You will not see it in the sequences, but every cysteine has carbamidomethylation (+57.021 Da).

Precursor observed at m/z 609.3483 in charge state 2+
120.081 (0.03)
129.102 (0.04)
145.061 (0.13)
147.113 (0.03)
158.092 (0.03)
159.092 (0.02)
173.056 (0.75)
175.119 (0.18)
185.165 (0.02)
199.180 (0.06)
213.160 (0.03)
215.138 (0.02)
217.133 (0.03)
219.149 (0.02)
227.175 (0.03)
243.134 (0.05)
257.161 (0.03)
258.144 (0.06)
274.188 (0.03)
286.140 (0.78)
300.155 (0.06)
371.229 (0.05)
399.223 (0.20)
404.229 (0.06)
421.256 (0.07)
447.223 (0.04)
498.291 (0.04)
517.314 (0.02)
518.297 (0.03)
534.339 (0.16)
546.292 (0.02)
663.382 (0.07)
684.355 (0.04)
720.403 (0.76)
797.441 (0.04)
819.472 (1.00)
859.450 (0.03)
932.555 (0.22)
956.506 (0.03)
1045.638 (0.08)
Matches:
1. (carb)-ELIVGEIFVR (99%)
Elemental formula: C56H92N14O16 | Backbone bonds with an ion: 9 of 9 | Order not fixed by the main ion series: none
Labelled peaks: 819.472: y7; 286.140: b2; 720.403: y6; 173.056: b1; 932.555: y8; 399.223: b3; 175.119: y1; 534.339: y4; 145.061: a1; 1045.638: y9; 421.256: y3; 663.382: y5; 258.144: a2; 199.180: int. LI-CO; 300.155: int. GEI; 404.229: y3-NH3; 371.229: a3; 243.134: int. EI; 447.223: int. GEIF; 684.355: b6; 797.441: b7; 498.291: b4; 213.160: int. IV; 158.092: y1-NH3; 120.081: F immonium; 257.161: y2-NH3; 274.188: y2; 227.175: int. LI; 215.138: int. EI-CO; 185.165: int. IV-CO; 517.314: y4-NH3

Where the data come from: Material from Homo sapiens was analysed. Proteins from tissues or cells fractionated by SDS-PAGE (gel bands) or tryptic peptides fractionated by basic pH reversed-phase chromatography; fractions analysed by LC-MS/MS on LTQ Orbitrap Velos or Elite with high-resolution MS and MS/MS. The sample: clinical group: histologically normal; time: adult; material: CD4+ T cells; extract: basic reversed-phase peptide fractionation; method: basic reversed-phase fractionation, LTQ Orbitrap Elite; fraction: 20. Enzyme used for proteolysis: trypsin. MS/MS fragmentation: HCD.